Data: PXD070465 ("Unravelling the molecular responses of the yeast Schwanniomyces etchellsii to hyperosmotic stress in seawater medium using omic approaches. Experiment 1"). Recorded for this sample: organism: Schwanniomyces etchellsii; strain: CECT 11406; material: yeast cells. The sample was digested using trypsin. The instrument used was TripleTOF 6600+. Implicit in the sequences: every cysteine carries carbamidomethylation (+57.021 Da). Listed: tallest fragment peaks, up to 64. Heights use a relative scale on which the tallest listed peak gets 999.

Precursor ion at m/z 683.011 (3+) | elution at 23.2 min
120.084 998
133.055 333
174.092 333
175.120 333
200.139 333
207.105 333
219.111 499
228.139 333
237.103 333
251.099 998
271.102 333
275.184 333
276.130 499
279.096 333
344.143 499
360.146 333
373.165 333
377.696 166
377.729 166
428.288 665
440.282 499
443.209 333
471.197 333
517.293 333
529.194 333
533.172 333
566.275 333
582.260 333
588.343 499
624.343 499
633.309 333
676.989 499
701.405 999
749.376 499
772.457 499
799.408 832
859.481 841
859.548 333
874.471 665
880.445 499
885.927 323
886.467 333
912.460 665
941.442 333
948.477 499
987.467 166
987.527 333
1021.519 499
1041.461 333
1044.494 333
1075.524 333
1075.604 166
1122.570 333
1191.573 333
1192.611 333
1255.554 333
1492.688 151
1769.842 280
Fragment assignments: 517.293 -> y5, 588.343 -> y6, 701.405 -> y7, 772.457 -> y8, 859.481 -> y9, 373.165 -> b4, 200.139 -> y2-H2O, 377.729 -> y8-H2O++, 624.343 -> b7-H2O, 1041.461 -> b11-H2O, 676.989 -> prec-H2O+++
Putative IDs:
  VADSVAVSENSESALAEIGAK [90%]
Mods: none
Calculated mass: 2046.0117 Da
Bonds covered: 6 of 20
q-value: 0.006
Precursor neutral mass: 2046.011 Da